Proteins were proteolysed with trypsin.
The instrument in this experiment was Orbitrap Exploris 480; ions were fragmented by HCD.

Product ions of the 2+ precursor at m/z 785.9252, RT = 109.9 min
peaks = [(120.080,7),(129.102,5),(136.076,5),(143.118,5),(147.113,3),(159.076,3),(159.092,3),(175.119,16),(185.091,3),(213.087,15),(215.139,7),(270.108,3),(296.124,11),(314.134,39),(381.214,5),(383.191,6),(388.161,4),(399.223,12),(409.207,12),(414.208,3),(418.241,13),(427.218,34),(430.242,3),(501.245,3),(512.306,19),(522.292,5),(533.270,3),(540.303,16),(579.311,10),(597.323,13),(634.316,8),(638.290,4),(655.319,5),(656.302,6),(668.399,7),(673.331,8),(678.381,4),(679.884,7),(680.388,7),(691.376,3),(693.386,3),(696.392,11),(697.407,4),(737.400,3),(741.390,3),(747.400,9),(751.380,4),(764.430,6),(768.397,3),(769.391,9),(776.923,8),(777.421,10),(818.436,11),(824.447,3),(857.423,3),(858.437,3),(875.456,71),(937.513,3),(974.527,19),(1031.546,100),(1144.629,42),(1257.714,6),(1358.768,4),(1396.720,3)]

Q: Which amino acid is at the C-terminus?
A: It is arginine (R).

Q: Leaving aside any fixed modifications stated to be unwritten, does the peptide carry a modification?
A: No, none to report.

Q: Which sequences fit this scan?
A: PDTLLGVGALTDKDR (0.99)

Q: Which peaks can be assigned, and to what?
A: y1 = 175.12 | a2 = 185.09 | b2 = 213.09 | internal-TL = 215.14 | b3-H2O = 296.12 | b3 = 314.13 | a4 = 399.22 | b4-H2O = 409.21 | y3 = 418.24 | b4 = 427.22 | a5 = 512.31 | b5-H2O = 522.29 | y4 = 533.27 | b5 = 540.30 | b6-H2O = 579.31 | b6 = 597.32 | y5 = 634.32 | a7 = 668.40 | b7-H2O = 678.38 | y13(2+) = 679.88 | y13(2+) iso1 = 680.39 | b7 = 696.39 | y14(2+) = 737.40 | y6 = 747.40 | parent-H2O(2+) = 776.92 | parent-H2O(2+) iso1 = 777.42 | y7 = 818.44 | b9 = 824.45 | y8-NH3 = 858.44 | y8 = 875.46 | y9 = 974.53 | y10 = 1031.55 | y11 = 1144.63 | y12 = 1257.71 | y13 = 1358.77 | b14 = 1396.72

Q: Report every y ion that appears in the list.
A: y1, y3, y4, y5, y6, y7, y8, y9, y10, y11, y12, y13 and y14.

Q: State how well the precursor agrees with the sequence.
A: The error is -0.2 ppm relative to the theoretical m/z of 785.9254.

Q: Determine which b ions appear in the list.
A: b2, b3, b4, b5, b6, b7, b9 and b14.